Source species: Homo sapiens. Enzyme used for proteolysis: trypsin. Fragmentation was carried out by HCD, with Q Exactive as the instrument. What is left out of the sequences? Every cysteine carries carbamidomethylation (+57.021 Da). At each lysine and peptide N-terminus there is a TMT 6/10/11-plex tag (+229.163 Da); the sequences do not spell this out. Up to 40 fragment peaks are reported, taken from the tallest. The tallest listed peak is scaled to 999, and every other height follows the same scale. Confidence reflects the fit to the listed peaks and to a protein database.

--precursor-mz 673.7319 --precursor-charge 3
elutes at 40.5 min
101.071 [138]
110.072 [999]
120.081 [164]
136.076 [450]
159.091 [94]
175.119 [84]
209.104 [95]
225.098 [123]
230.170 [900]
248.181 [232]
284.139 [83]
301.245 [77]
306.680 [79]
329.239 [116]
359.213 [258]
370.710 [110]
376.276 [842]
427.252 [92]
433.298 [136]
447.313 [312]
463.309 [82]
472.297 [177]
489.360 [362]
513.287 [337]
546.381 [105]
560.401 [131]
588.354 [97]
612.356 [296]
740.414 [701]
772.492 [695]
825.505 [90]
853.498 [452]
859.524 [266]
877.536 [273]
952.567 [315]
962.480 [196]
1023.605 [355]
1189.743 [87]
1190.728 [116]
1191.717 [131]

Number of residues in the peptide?
The peptide is 14 residues long.

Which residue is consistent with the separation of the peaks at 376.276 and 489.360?
The spacing of 113.084 matches leucine or isoleucine (L/I), whose residue mass is 113.084.

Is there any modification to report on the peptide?
No, nothing to report.

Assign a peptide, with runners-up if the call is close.
#1 GPEVQLVAHSPWLK [99%]

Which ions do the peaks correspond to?
y1 = 376.276, y2 = 489.360, y4 = 772.492, y5 = 859.524, b3 = 513.287, b4 = 612.356, b5 = 740.414, b6 = 853.498, b7 = 952.567, b8 = 1023.605, a6 = 825.505, int AH = 209.104, int HS = 225.098, int PW = 284.139, imm. Q = 101.071, imm. H = 110.072, imm. W = 159.091, cleaved tag = 230.170

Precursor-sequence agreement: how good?
Using the theoretical m/z of 673.7312, one obtains an error of +1.0 ppm.

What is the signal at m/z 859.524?
m/z: 859.524 | Ion: y5 | Description: the last 5 residues (SPWLK), charge 1+

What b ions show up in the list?
b3, b4, b5, b6, b7 and b8.